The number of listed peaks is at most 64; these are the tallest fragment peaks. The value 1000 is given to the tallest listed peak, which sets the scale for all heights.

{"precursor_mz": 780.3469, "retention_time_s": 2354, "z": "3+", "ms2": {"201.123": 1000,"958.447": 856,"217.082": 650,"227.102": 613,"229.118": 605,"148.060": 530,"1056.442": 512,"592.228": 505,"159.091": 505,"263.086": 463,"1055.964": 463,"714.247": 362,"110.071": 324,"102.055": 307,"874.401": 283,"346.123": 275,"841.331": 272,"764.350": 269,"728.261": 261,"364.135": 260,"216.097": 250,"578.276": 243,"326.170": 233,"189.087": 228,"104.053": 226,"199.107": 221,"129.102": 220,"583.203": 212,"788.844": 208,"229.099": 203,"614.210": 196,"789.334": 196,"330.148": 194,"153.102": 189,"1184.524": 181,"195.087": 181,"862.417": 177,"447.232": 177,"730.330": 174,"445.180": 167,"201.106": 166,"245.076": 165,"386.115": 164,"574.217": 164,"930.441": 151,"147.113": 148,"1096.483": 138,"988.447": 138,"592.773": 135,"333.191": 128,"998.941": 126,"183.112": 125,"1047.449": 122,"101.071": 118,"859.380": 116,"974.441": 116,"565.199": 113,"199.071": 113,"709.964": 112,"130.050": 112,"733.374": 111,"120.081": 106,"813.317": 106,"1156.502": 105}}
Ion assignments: no ion series assigned
Best hit: no reliable match
Observed mass: 2338.019 Da

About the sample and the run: The sample analysed here came from Salmo salar. Recorded for this sample: material: blood serum. The protease used was trypsin. Fragment spectra were generated by HCD and measured on Q Exactive.